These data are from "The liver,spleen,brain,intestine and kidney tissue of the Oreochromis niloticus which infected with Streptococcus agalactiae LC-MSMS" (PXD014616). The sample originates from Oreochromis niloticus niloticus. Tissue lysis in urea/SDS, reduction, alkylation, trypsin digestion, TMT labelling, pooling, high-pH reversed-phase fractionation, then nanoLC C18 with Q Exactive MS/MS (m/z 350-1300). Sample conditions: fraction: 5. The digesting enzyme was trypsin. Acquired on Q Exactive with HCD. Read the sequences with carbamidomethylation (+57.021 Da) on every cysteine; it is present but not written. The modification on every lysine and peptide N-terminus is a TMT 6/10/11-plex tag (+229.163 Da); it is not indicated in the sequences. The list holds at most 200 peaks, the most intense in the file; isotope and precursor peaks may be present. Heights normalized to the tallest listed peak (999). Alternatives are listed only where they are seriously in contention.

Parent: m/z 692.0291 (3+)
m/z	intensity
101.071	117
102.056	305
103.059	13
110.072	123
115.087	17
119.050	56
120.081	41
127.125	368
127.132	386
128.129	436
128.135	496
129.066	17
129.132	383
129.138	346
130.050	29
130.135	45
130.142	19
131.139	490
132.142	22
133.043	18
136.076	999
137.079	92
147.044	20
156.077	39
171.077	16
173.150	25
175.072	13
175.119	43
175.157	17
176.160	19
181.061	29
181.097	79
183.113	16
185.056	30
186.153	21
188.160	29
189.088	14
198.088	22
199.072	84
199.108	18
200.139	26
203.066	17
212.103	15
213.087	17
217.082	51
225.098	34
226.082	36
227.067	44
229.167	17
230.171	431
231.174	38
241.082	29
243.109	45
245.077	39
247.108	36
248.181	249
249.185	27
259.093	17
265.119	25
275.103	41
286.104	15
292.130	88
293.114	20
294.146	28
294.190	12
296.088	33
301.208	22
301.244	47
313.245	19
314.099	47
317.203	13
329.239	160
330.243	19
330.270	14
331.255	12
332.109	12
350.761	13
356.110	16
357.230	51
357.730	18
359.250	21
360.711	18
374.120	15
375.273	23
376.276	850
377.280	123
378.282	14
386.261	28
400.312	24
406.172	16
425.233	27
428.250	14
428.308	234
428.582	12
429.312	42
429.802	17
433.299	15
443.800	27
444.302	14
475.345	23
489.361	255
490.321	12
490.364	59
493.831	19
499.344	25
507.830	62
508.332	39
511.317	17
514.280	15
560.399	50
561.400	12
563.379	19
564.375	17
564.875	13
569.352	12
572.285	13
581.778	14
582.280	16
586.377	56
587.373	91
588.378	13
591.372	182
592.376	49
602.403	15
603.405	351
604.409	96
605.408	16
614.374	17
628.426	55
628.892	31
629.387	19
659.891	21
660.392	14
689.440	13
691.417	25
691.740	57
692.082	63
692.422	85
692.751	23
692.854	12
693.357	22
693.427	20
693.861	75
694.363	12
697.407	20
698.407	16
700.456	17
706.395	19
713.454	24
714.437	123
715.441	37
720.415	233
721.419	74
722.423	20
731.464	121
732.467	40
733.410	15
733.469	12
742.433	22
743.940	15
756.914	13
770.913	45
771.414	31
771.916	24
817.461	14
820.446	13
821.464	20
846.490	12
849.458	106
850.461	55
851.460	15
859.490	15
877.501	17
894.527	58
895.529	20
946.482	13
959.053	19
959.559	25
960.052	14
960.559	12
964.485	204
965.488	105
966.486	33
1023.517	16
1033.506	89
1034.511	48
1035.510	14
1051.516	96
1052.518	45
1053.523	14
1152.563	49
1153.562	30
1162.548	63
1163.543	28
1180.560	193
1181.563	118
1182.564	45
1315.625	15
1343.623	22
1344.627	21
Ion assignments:
101.07	immonium Q
102.06	immonium E
103.06	immonium E isotope
127.13	reporter
127.13	reporter
128.13	reporter
128.14	reporter
129.13	reporter
129.14	reporter
130.14	reporter
130.14	reporter
131.14	reporter
132.14	reporter isotope
136.08	immonium Y
137.08	immonium Y isotope
175.07	int DS-CO
185.06	int DS-H2O
189.09	int SE-CO
199.07	int SE-H2O
203.07	int DS
217.08	int SE
227.07	int ED-H2O
230.17	intact tag
231.17	intact tag isotope
241.08	int EE-H2O
243.11	int QN
245.08	int ED
259.09	int EE
265.12	int YE-CO
275.10	int YE-H2O
292.13	int YQ
293.11	int YE
301.24	a1
314.10	int EDS-H2O
329.24	b1
330.24	b1 isotope
332.11	int EDS
356.11	int EED-H2O
359.25	y1-NH3
374.12	int EED
376.28	y1
377.28	y1 isotope
378.28	y1 2nd isotope
400.31	a2
406.17	int YQN
428.31	b2
429.31	b2 isotope
489.36	y2
490.36	y2 isotope
563.38	a3
586.38	y3-NH3
591.37	b3
592.38	b3 isotope
603.41	y3
604.41	y3 isotope
605.41	y3 2nd isotope
692.42	a4
713.45	y4-H2O
714.44	y4-NH3
715.44	y4-NH3 isotope
720.42	b4
721.42	b4 isotope
722.42	b4 2nd isotope
731.46	y4
732.47	y4 isotope
733.47	y4 2nd isotope
821.46	a5
849.46	b5
850.46	b5 isotope
851.46	b5 2nd isotope
877.50	y5-NH3
894.53	y5
895.53	y5 isotope
946.48	b6-H2O
964.49	b6
965.49	b6 isotope
966.49	b6 2nd isotope
1023.52	a7
1033.51	b7-H2O
1034.51	b7-H2O isotope
1035.51	b7-H2O 2nd isotope
1051.52	b7
1052.52	b7 isotope
1053.52	b7 2nd isotope
1152.56	a8
1153.56	a8 isotope
1162.55	b8-H2O
1163.54	b8-H2O isotope
1180.56	b8
1181.56	b8 isotope
1182.56	b8 2nd isotope
1315.63	a9
1343.62	b9
1344.63	b9 isotope
First choice: VVYEEDSEYQNIK, secure
Modified residues: only the fixed ones; Chemical formula: C87[13C]8H146N18[15N]2O31; Precursor mass error: -0.8 ppm; Taxon: Oreochromis niloticus; Neutral mass: 2073.065 Da; Order taken from the database: none